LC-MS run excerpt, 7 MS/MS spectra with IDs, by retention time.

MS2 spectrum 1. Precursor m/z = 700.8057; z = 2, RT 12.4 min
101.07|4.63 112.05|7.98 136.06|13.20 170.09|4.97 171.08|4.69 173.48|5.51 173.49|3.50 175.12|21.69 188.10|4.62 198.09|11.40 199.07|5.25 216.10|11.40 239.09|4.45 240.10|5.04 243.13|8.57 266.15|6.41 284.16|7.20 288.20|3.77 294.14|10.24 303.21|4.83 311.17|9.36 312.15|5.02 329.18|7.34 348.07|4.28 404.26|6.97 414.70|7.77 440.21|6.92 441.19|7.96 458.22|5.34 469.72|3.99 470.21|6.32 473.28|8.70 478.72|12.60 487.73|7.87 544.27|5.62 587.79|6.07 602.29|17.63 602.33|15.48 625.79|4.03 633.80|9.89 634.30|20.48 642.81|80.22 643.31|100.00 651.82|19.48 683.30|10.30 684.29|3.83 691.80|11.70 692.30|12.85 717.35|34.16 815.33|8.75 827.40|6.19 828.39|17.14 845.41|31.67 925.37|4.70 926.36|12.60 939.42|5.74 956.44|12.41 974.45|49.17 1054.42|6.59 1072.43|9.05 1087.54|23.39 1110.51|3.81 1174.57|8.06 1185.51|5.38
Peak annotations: y8-H3PO4 at 974.45 | y6-H3PO4 at 717.35 | y7-H3PO4 at 845.41 | y9-H3PO4 at 1087.54 | y1 at 175.12 | p-H3PO4++ at 651.82 | y5-H3PO4 at 602.33 | p-NH3++ at 692.30 | y7-NH3 at 926.36 | p-H2O++ at 691.80 | b2-H2O at 198.09 | b2 at 216.10 | b6-H2O at 683.30 | b3-H2O at 311.17 | y8 at 1072.43 | y6 at 815.33 | y4-H3PO4 at 473.28 | int. IE at 243.13 | y10-H3PO4 at 1174.57 | b4-NH3 at 441.19 | y8-H3PO4++ at 487.73 | b3 at 329.18 | y3 at 404.26 | b4-H2O at 440.21 | y8-H2O at 1054.42 | y10-H3PO4++ at 587.79 | y9-H3PO4++ at 544.27 | y9 at 1185.51 | b4 at 458.22 | b2-NH3 at 199.07 | b3-NH3 at 312.15 | y2 at 303.21 | y7-H2O at 925.37 | a1 at 101.07 | a2 at 188.10 | b6-NH3 at 684.29
Leading candidate: QSIEQDES(+79.97)TKR
Match confidence: 0.95
Not ruled out: none

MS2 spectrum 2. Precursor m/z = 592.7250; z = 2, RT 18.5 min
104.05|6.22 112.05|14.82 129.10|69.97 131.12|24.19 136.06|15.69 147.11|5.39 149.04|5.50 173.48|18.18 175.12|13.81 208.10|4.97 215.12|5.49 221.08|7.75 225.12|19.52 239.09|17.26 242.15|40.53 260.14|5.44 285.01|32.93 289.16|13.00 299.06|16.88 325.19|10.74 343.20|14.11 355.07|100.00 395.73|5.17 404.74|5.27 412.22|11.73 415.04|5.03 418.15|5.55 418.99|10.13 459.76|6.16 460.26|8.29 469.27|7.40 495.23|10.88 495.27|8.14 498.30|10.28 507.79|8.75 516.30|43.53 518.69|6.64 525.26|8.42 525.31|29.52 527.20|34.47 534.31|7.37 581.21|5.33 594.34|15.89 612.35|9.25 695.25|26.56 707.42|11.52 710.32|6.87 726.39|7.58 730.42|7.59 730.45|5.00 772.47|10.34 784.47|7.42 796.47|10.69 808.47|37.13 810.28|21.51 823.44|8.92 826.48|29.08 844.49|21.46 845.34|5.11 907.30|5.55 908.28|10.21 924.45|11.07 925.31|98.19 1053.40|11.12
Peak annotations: y6 at 925.31 | y7++ at 527.20 | y4 at 695.25 | y5 at 810.28 | y1 at 175.12 | y7 at 1053.40 | y6-NH3 at 908.28 | y7-NH3++ at 518.69 | immonium M at 104.05 | y2 at 418.15 | y6-H2O at 907.30 | b2 at 260.14 | y3 at 581.21
Leading candidate: MKDDNYY(+79.97)R
Match confidence: 0.90
Not ruled out: MKDDNY(+79.97)YR (confidence 0.05)
Positional isomers that this scan does not fully resolve.

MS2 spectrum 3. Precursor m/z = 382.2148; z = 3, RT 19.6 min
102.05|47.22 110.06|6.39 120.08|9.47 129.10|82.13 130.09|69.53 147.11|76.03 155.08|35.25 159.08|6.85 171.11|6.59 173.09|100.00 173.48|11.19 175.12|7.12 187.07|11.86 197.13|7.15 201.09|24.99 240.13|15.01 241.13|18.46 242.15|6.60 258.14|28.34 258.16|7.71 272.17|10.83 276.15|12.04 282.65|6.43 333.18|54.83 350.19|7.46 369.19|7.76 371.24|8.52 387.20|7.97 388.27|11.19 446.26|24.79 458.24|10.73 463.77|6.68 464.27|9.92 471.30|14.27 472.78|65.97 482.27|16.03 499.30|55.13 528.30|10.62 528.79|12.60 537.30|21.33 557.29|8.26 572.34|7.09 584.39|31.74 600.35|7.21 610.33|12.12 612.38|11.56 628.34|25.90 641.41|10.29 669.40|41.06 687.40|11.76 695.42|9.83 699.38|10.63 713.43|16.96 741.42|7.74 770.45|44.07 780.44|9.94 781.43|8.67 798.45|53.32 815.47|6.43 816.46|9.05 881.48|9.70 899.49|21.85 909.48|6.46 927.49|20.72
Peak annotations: a2 at 173.09 | y1-H2O at 129.10 | y1 at 147.11 | y1-NH3 at 130.09 | y8++ at 472.78 | int. TRLQ at 499.30 | y3 at 333.18 | immonium E at 102.05 | y2-H2O at 258.14 | b2 at 201.09 | y4 at 446.26 | y9++ at 537.30 | y9-NH3++ at 528.79 | y2 at 276.15 | int. GE at 187.07 | y6 at 687.40 | b4 at 458.24 | b6 at 699.38 | y9-H2O++ at 528.30 | y8-NH3++ at 464.27 | int. TRL at 371.24 | y5-NH3 at 557.29 | int. ETR at 387.20 | int. ETR-H2O at 369.19 | int. TR at 258.16 | int. GE-CO at 159.08 | y8-H2O++ at 463.77 | int. LQ at 242.15 | int. IG at 171.11
Leading candidate: AETRLQIGEK
Match confidence: 0.99
Not ruled out: none

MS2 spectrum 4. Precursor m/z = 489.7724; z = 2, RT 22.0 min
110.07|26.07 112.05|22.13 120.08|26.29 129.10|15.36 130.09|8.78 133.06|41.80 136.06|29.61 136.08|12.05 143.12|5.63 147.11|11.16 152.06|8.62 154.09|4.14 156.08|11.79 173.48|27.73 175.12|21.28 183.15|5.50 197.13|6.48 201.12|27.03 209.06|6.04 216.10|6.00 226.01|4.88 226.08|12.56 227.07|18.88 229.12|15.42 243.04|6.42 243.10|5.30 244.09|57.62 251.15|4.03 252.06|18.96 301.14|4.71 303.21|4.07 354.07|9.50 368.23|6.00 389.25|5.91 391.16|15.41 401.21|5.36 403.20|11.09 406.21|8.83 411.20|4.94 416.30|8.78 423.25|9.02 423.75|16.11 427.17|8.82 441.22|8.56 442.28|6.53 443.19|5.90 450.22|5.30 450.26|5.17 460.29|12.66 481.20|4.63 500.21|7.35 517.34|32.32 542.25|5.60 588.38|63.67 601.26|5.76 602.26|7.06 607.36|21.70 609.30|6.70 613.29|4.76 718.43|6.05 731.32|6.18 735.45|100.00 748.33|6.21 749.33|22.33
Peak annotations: y6 at 735.45 | y5 at 588.38 | b2 at 244.09 | y4 at 517.34 | immonium F at 120.08 | b2-NH3 at 227.07 | y7-NH3++ at 423.75 | b3 at 391.16 | y1-H2O at 129.10 | b2-H2O at 226.08 | y1 at 147.11 | y7-H2O++ at 423.25 | y1-NH3 at 130.09 | y3 at 416.30 | int. ATLR at 442.28 | y6-NH3 at 718.43 | a2 at 216.10 | y6++ at 368.23 | y2 at 303.21
Leading candidate: DQFATLRK
Match confidence: 0.99
Not ruled out: none

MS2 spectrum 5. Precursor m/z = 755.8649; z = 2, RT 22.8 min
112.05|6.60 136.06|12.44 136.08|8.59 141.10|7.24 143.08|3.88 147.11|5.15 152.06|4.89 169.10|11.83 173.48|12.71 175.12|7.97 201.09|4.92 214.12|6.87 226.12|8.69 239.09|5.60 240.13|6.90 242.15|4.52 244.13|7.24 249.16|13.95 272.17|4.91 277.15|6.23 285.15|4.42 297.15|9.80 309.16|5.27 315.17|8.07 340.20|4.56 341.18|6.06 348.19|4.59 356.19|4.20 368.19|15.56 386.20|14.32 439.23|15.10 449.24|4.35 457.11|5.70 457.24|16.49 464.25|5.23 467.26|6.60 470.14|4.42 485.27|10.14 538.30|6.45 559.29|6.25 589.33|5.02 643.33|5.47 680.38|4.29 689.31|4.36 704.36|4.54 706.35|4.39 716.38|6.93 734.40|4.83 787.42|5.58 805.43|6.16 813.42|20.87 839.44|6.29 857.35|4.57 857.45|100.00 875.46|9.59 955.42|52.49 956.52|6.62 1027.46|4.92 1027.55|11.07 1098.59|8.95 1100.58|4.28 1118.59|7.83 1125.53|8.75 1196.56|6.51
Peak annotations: y9-H3PO4 at 857.45 | y9 at 955.42 | b6 at 457.24 | b5-H2O at 368.19 | b6-H2O at 439.23 | b5 at 386.20 | int. PA at 169.10 | y11-H3PO4 at 1027.55 | b4-H2O at 297.15 | y12-H3PO4 at 1098.59 | y11 at 1125.53 | int. AAT-H2O at 226.12 | b4 at 315.17 | y1 at 175.12 | int. PA-CO at 141.10 | int. AAT at 244.13 | int. PAA at 240.13 | b3 at 214.12 | y10-H3PO4 at 956.52 | y12 at 1196.56 | b7-H2O at 538.30 | y4 at 464.25 | int. AAV at 242.15 | b2 at 143.08
Leading candidate: AAATAAVPAAAT(+79.97)TTSR
Match confidence: 0.85
Not ruled out: AAATAAVPAAATTTS(+79.97)R (confidence 0.05); AAATAAVPAAATT(+79.97)TSR (confidence 0.05)
Positional isomers that this scan does not fully resolve.

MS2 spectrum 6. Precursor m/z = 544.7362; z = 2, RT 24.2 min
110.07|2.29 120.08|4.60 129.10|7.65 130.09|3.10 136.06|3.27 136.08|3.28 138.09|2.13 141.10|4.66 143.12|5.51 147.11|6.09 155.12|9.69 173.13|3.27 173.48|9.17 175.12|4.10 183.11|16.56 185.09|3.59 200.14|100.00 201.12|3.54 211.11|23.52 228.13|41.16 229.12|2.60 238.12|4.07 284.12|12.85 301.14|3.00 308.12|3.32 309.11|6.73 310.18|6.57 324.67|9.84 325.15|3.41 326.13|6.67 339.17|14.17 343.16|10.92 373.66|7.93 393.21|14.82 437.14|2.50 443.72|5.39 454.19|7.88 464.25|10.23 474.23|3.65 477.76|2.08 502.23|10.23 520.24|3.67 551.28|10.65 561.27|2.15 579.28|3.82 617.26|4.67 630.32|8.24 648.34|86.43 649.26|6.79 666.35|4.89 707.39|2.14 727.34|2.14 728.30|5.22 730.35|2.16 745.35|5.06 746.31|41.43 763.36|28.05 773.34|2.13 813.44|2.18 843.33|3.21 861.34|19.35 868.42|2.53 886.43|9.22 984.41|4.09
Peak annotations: a2 at 200.14 | y6-H3PO4 at 648.34 | y6 at 746.31 | b2 at 228.13 | y7-H3PO4 at 763.36 | b2-NH3 at 211.11 | y7 at 861.34 | y3-H3PO4 at 393.21 | b3 at 343.16 | y5-H3PO4 at 551.28 | y4-H3PO4 at 464.25 | y6-H3PO4++ at 324.67 | y6++ at 373.66 | y1-H2O at 129.10 | y5 at 649.26 | b3-NH3 at 326.13 | y2 at 310.18 | y1 at 147.11 | y6-H2O at 728.30 | int. PS at 185.09 | int. LD-CO at 201.12 | b3-H2O at 325.15 | immonium Y at 136.08 | y7-H2O at 843.33 | y1-NH3 at 130.09 | int. LD at 229.12 | int. PSAT(+79.97) at 437.14
Leading candidate: NLDPSAT(+79.97)YK
Match confidence: 0.95
Not ruled out: none

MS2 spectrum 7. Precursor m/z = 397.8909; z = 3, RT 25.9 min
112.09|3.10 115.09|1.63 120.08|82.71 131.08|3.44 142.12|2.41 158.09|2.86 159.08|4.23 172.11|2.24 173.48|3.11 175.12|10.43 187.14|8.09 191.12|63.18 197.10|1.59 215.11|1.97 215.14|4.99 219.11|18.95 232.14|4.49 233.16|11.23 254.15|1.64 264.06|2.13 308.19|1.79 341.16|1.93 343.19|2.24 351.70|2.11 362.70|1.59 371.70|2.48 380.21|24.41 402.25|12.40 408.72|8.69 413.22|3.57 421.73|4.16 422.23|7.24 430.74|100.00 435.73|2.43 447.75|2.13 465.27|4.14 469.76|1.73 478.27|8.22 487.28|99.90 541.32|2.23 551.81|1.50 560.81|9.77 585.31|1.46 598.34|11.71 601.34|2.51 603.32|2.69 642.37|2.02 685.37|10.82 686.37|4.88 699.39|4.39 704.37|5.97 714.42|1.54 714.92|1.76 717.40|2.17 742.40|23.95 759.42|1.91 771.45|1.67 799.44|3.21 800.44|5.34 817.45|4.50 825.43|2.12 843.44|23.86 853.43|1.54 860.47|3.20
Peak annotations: y9++ at 430.74 | y10++ at 487.28 | immonium F at 120.08 | a2 at 191.12 | y8++ at 380.21 | y8-NH3 at 742.40 | y9-NH3 at 843.44 | b2 at 219.11 | y4 at 402.25 | y6-NH3 at 598.34 | y7-NH3 at 685.37 | y1 at 175.12 | y11++ at 560.81 | y10-H2O++ at 478.27 | int. IT-CO at 187.14 | y9-NH3++ at 422.23 | int. IT at 215.14 | y2 at 232.14 | int. TG at 159.08 | y9-H2O++ at 421.73 | int. TG-CO at 131.08 | y9 at 860.47 | immonium R-NH3 at 112.09 | y1-NH3 at 158.09 | y8-NH3++ at 371.70 | y7-NH3++ at 343.19 | y5-NH3 at 541.32 | y7++ at 351.70 | y2-NH3 at 215.11 | y8 at 759.42 | y6++ at 308.19 | y11-H2O++ at 551.81
Leading candidate: AFITGSGRGIGR
Match confidence: 0.99
Not ruled out: none

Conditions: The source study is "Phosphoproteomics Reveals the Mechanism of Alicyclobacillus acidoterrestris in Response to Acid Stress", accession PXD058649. Taxon: Alicyclobacillus acidoterrestris. The study asks how the juice-spoilage bacterium Alicyclobacillus acidoterrestris responds to acid stress at the level of protein phosphorylation. Log-phase cells were moved into medium at pH 2.0, 2.5, 3.0 or 4.0 (control) for 20 or 60 minutes and analysed by quantitative phosphoproteomics. Cells ground in liquid nitrogen, lysed in urea buffer, TCA precipitated, trypsin digested, reduced and alkylated; phosphopeptides enriched; LC-MS/MS on Q Exactive HF. Experimental condition: material: cells; medium: AAM medium. The protein sample was treated with trypsin for digestion. These are HCD spectra acquired on Q Exactive HF.